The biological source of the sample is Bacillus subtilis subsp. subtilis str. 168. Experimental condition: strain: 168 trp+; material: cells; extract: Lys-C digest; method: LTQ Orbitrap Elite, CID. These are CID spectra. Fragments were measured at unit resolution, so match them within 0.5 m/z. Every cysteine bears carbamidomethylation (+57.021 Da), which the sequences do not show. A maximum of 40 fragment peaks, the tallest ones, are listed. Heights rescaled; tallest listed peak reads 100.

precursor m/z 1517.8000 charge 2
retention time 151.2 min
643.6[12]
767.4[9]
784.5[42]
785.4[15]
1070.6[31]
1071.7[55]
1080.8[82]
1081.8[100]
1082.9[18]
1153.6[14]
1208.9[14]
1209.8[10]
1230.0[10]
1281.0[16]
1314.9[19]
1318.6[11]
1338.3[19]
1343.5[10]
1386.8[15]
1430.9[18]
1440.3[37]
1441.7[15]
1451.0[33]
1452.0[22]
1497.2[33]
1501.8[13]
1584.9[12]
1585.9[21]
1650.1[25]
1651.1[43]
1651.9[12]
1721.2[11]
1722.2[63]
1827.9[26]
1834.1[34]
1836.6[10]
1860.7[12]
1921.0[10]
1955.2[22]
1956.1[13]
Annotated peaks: b_7-NH3+ 767.4, b_7+ 784.5, b_7+ 13C 785.4, b_10+ 1070.6, y_9+ 1080.8, y_10+ 1208.9, y_10+ 13C 1209.8, b_12+ 1314.9, y_12+ 1451.0, y_12+ 13C 1452.0, b_15+ 1584.9, y_14+ 1650.1, y_15+ 1721.2, y_16+ 1834.1, b_18+ 1955.2, b_18+ 13C 1956.1
Best match: [Carbamyl]-NNILSQASQAMLAQANQQPQNVLQLLR [very weak, 35%]